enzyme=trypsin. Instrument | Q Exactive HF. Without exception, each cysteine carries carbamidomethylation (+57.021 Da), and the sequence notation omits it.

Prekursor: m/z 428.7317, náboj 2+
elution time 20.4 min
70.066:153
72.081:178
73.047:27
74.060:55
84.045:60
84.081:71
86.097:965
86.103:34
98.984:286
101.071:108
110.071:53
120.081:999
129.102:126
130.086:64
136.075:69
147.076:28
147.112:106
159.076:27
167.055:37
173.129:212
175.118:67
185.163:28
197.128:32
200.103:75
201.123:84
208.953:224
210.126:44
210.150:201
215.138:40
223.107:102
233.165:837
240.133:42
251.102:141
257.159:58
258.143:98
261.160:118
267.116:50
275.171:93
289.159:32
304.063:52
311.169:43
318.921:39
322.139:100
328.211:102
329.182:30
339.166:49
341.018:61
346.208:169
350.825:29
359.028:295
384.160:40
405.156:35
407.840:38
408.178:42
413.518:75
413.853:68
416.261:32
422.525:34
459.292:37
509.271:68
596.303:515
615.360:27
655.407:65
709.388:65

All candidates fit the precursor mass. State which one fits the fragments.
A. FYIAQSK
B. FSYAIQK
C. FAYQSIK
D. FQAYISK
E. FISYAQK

Candidate E, FISYAQK.

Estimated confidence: 99%
Assigned peaks: imm. F 120.081, imm. L/I 86.097, a2+ 233.165, y5+ 596.303, internal-IS-CO 173.129, y3+ 346.208, internal-SY 251.102, y1-H2O+ 129.102, b2+ 261.160, imm. Q 101.071, y1+ 147.112, internal-SY-CO 223.107, internal-SYA 322.139, y2-NH3+ 258.143, y2+ 275.171, internal-IS 201.123, internal-AQ 200.103, imm. K-NH3 84.081, imm. Y 136.075, y4+ 509.271, y6+ 709.388, y1-NH3+ 130.086, imm. Q-NH3 84.045, y2-H2O+ 257.159, y3-NH3+ 329.182